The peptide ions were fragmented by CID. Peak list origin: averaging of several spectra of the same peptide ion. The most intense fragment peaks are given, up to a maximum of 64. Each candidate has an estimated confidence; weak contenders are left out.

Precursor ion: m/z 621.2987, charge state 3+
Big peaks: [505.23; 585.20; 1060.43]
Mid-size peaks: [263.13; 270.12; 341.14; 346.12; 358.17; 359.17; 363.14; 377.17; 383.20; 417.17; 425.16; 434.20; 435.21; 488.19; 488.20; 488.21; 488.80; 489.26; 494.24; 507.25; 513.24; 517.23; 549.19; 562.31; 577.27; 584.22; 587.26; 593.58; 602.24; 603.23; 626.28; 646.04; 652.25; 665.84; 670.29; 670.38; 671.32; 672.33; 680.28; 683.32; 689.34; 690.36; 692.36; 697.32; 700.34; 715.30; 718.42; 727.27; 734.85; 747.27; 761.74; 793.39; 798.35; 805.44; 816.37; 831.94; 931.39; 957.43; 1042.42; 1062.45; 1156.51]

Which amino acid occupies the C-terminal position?
Phenylalanine [F].

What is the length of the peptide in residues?
18 amino acid residues.

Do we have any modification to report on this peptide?
No reportable modification.

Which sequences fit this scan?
{"IGDDSNLTDEILAAGPNF": 0.99}

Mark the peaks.
b10+ 1060.43 | b6-NH3+ 585.20 | y5+ 505.23 | b6+ 602.24 | y4+ 434.20 | b8-H2O+ 798.35 | b5+ 488.20 | y7+ 689.34 | b9+ 931.39 | y3-H2O+ 359.17 | y7+ 13C 690.36 | b7-H2O+ 697.32 | y7-NH3+ 672.33 | y5-NH3+ 488.21 | b7+ 715.30 | y4-NH3+ 417.17 | b11-NH3+ 1156.51 | b10-H2O+ 1042.42 | b8+ 816.37 | b6-H2O+ 584.22 | y3+ 377.17 | internal TDE 346.12

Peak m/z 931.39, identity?
At m/z 931.39 the ion is b9+, which denotes the first 9 residues (IGDDSNLTD), charge 1+.

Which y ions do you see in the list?
y3, y4, y5 and y7.

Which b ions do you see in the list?
b5, b6, b7, b8, b9 and b10.